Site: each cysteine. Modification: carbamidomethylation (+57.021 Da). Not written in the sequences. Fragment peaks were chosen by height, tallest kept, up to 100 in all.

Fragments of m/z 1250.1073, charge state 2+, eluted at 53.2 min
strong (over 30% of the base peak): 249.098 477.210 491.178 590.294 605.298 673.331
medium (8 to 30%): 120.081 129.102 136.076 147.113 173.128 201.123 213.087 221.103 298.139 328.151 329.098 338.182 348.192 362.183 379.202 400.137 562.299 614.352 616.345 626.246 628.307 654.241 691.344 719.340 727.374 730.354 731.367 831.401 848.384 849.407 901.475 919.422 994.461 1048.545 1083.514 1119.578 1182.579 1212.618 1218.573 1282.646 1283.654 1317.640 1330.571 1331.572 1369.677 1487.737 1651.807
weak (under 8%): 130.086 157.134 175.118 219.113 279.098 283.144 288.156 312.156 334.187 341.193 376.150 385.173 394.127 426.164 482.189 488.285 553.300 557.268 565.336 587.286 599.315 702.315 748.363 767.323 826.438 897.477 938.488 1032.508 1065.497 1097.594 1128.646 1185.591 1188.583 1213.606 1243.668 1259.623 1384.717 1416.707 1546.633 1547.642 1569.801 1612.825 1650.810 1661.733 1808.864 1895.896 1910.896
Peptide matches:
#1 (-18.01)-EHIDLTGTYAVVGEIAENPETMK (75%)
Fragment assignments:
129.102,y1-H2O
130.086,y1-NH3
136.076,imm. Y
147.113,y1
221.103,a2
249.098,b2
328.151,int PET
334.187,a3
362.183,b3
379.202,y3
477.210,b4
562.299,a5
587.286,y5-H2O
590.294,b5
605.298,y5
673.331,b6-H2O
691.344,b6
702.315,y6-NH3
719.340,y6
730.354,b7-H2O
748.363,b7
831.401,b8-H2O
848.384,y7
849.407,b8
919.422,y8
994.461,b9-H2O
1032.508,y9
1065.497,b10-H2O
1083.514,b10
1182.579,b11
1185.591,y22-H2O 2+
1218.573,y11
1317.640,y12
1416.707,y13
1487.737,y14
1650.810,y15
1651.807,y15 isotope
1808.864,y17

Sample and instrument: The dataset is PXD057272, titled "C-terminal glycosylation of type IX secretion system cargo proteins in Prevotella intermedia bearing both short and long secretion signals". The sample under study is from Prevotella intermedia ATCC 25611 = DSM 20706. Recorded for this sample: strain: ATCC 25611; medium: brain-heart infusion and tryptic soy broth with hemin, vitamin K and cysteine; time: 24 h growth. Digested with trypsin. Spectrometer: Orbitrap Fusion Lumos.